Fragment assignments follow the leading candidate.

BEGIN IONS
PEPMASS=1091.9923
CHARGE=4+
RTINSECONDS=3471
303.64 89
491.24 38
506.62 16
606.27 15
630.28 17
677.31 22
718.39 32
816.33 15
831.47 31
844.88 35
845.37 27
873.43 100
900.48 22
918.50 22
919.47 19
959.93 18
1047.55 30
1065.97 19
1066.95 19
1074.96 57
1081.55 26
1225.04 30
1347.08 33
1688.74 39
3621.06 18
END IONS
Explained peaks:
303.64 y5++
491.24 y4
606.27 y5
630.28 y11-NH3++
677.31 y6
718.39 b5
831.47 b6
844.88 y15++
873.43 y8
900.48 b7-H2O
918.50 b7
959.93 y17++
1065.97 y19-H2O++
1074.96 y19++
1081.55 b8
1225.04 y22++
1688.74 y15
Rank 1: (cam)-YIQKQISYNYSDLDQSNVTEETPEGEEHHPVADTENK
Probability correct: 30%
Runners-up: YIQK(cam)QISYNYSDLDQSNVTEETPEGEEHHPVADTENK 10%
Localization is not certain.

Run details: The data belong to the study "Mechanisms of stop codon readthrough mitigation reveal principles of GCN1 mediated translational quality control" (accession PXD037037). The study covers Caenorhabditis elegans and Homo sapiens. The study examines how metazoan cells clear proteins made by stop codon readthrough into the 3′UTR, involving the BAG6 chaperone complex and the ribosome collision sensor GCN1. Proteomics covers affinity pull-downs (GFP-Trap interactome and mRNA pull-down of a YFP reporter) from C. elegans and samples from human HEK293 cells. Enzymatic digestion was performed using trypsin. Instrument: Q Exactive HF, HCD.